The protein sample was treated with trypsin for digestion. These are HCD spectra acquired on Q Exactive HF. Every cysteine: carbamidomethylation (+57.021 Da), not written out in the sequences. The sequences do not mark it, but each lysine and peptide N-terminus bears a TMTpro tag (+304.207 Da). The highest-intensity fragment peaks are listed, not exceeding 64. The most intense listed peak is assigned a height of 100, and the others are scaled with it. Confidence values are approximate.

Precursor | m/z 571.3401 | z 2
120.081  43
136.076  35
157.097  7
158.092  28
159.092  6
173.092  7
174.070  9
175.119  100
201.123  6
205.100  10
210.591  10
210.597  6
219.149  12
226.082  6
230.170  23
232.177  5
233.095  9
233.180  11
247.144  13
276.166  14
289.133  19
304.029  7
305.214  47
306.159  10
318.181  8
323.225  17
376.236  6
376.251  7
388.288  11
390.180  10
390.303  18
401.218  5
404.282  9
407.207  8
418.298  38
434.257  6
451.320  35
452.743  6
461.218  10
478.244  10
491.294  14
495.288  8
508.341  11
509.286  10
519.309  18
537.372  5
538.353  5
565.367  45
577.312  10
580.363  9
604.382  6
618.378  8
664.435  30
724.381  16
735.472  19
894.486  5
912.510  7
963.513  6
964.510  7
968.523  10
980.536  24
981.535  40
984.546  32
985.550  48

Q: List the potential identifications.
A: LFVATMR 99%

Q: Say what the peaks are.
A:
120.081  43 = imm(F)
136.076  35 = ?
157.097  7 = ?
158.092  28 = y1-17
159.092  6 = ?
173.092  7 = internal AT
174.070  9 = ?
175.119  100 = y1
201.123  6 = ?
205.100  10 = internal TM-28
210.591  10 = ?
210.597  6 = ?
219.149  12 = internal FV-28
226.082  6 = ?
230.170  23 = ?
232.177  5 = ?
233.095  9 = internal TM
233.180  11 = ?
247.144  13 = internal FV
276.166  14 = ?
289.133  19 = y2-17
304.029  7 = ?
305.214  47 = whole tag
306.159  10 = y2
318.181  8 = internal FVA
323.225  17 = ?
376.236  6 = ?
376.251  7 = ?
388.288  11 = ?
390.180  10 = y3-17
390.303  18 = a1
401.218  5 = ?
404.282  9 = ?
407.207  8 = y3
418.298  38 = b1
434.257  6 = ?
451.320  35 = ?
452.743  6 = ?
461.218  10 = y4-17
478.244  10 = y4
491.294  14 = ?
495.288  8 = ?
508.341  11 = ?
509.286  10 = ?
519.309  18 = ?
537.372  5 = a2
538.353  5 = ?
565.367  45 = b2
577.312  10 = y5
580.363  9 = ?
604.382  6 = ?
618.378  8 = ?
664.435  30 = b3
724.381  16 = y6
735.472  19 = b4
894.486  5 = ?
912.510  7 = ?
963.513  6 = ?
964.510  7 = ?
968.523  10 = ?
980.536  24 = ?
981.535  40 = ?
984.546  32 = ?
985.550  48 = ?

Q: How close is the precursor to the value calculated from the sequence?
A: Calc. m/z 571.3398, error +0.6 ppm.

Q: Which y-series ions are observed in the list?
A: y1, y2, y3, y4, y5 and y6.